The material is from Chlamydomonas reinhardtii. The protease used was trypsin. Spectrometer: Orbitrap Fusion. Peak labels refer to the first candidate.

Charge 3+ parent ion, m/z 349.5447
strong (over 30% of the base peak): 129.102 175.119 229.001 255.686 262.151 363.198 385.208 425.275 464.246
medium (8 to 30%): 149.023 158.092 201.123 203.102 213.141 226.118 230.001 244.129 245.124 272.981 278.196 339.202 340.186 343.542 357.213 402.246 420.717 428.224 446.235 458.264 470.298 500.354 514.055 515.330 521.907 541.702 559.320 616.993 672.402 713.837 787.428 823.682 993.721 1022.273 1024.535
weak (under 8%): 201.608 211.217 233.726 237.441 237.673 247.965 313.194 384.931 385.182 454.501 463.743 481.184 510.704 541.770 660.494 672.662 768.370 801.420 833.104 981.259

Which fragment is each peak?
y1-NH3: 158.09
y1: 175.12
y2-NH3: 245.12
y2: 262.15
b3-H2O: 339.20
b3-NH3: 340.19
parent-H2O^3: 343.54
b3: 357.21
y3: 363.20
y4-H2O: 446.24
y8-H2O^2: 458.26
y4: 464.25
b4: 470.30
y5-H2O: 559.32
y6-H2O: 672.40
y7-H2O: 787.43

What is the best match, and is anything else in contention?
IKDLLTTSR
Est. probability: 0.99
Competing matches: n/a

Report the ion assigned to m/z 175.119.
m/z: 175.119 | Ion: y1 | Description: the last residue (R), charge 1+